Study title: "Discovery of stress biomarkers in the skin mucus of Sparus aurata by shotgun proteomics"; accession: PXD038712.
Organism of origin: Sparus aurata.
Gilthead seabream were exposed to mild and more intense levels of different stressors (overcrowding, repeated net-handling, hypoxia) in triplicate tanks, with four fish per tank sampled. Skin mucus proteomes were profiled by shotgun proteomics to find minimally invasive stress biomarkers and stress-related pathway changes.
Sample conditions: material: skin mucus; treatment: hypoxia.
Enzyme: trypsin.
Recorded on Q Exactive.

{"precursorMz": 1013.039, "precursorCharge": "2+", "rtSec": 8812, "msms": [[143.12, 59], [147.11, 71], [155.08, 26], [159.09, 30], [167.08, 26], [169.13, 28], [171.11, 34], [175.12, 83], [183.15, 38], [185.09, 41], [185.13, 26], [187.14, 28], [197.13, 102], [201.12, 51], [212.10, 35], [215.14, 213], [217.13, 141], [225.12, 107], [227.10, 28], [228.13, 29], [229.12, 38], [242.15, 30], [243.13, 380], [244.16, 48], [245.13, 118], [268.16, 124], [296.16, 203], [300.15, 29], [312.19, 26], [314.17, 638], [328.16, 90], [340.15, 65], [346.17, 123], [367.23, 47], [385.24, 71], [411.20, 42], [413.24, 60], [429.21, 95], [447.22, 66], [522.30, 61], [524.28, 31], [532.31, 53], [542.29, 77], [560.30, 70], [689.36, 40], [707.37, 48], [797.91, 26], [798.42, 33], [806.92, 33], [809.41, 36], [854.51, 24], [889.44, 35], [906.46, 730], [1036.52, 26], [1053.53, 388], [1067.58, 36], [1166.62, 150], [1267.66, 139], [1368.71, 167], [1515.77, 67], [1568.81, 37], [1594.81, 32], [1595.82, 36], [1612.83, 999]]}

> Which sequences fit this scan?
- ELAVPFTTLFPGTEYIAR (prob. 0.99)

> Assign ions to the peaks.
1612.83 -> y14; 906.46 -> y8; 314.17 -> b3; 1053.53 -> y9; 243.13 -> b2; 215.14 -> a2; 296.16 -> b3-H2O; 1368.71 -> y12; 1166.62 -> y10; 217.13 -> PF-CO internal; 1267.66 -> y11; 268.16 -> AVP internal; 346.17 -> PFT internal; 245.13 -> PF internal; 225.12 -> b2-H2O; 197.13 -> VP internal; 328.16 -> PFT-H2O internal; 175.12 -> y1; 385.24 -> a4; 560.30 -> PFTTL internal; 1515.77 -> y13; 447.22 -> PFTT internal; 522.30 -> y4; 413.24 -> b4; 143.12 -> AV-CO internal; 707.37 -> PFTTLF internal; 1595.82 -> y14-H2O 13C; 809.41 -> y7; 889.44 -> y8-NH3; 171.11 -> AV internal; 806.92 -> y14++; 798.42 -> y14-H2O++ 13C; 1594.81 -> y14-H2O; 169.13 -> VP-CO internal; 185.13 -> LA internal; 797.91 -> y14-H2O++; 155.08 -> PG internal

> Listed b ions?
b2, b3 and b4.